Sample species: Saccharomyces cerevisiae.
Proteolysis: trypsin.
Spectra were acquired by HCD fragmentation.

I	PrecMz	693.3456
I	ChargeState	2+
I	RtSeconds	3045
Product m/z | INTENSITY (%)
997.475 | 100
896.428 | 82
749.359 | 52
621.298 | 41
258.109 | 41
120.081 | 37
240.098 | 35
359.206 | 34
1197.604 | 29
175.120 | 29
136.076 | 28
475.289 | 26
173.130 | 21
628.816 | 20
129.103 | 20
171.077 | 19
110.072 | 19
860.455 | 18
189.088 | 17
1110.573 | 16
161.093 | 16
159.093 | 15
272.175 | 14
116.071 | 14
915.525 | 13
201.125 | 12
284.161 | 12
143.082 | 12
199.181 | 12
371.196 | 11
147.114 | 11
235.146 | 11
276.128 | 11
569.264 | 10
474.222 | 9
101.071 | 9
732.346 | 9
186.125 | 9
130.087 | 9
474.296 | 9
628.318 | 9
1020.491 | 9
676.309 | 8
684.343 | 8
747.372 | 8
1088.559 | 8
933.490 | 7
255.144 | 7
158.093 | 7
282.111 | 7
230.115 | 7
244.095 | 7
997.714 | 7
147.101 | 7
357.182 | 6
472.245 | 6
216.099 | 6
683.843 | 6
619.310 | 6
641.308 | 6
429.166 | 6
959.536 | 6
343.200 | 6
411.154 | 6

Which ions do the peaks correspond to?
997.48 [y8]; 896.43 [y7]; 749.36 [y6]; 621.30 [y5]; 258.11 [b3-H2O]; 120.08 [imm. F]; 359.21 [y3]; 1197.60 [y10]; 175.12 [y1]; 173.13 [int(SL-CO)]; 171.08 [b2-H2O]; 189.09 [b2]; 1110.57 [y9]; 161.09 [a2]; 272.18 [y2]; 201.13 [int(SL)]; 371.20 [b4-H2O]; 474.22 [y4]; 101.07 [imm. Q]; 684.34 [parent-H2O^2+]; 747.37 [b7-H2O]; 255.14 [y2-NH3]; 158.09 [y1-NH3]; 472.25 [b5-H2O]; 619.31 [b6-H2O]; 641.31 [y11-NH3^2+]

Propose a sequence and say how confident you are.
{"STSLTFQFDSPR": "90%"}

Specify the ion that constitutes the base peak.
m/z 997.475 represents y8, namely the last 8 residues (TFQFDSPR), charge 1+.

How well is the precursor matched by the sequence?
The error is +10.4 ppm, given a calculated m/z of 693.3384.

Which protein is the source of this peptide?
Sigma-like sequence protein 1, mitochondrial (SLS1, P42900), residues 174 to 185.